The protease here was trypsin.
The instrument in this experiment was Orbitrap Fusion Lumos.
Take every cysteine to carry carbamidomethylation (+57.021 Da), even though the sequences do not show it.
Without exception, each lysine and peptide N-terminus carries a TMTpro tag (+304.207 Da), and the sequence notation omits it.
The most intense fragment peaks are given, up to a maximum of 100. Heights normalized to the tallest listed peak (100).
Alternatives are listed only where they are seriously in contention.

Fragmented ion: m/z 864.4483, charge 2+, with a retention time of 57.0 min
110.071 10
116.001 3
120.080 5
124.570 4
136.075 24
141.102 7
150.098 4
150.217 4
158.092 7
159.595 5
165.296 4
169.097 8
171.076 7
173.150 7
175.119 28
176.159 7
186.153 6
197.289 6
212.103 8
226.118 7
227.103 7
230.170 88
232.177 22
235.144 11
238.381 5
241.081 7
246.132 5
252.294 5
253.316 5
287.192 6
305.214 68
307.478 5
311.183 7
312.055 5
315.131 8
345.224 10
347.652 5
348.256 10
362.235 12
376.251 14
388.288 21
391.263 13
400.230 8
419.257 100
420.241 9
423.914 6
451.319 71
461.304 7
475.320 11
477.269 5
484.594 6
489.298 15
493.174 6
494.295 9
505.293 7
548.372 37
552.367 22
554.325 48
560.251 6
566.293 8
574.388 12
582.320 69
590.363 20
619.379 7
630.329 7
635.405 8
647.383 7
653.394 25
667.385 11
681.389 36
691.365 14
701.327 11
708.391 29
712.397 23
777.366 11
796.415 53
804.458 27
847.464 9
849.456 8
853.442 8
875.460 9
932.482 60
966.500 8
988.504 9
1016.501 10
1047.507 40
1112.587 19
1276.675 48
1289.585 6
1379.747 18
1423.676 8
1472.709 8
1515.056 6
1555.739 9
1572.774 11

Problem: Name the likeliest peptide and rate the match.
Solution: NYVN[Deamidated]GYCTK
Match probability: 99%
Next best: none

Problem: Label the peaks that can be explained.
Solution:
m/z 136.075: Imm-Y
m/z 305.214: tag ion
m/z 391.263: a1
m/z 419.257: b1
m/z 451.319: y1
m/z 552.367: y2
m/z 554.325: a2
m/z 582.320: b2
m/z 653.394: a3
m/z 681.389: b3
m/z 712.397: y3
m/z 796.415: b4
m/z 853.442: b5
m/z 875.460: y4
m/z 932.482: y5
m/z 988.504: a6
m/z 1016.501: b6
m/z 1047.507: y6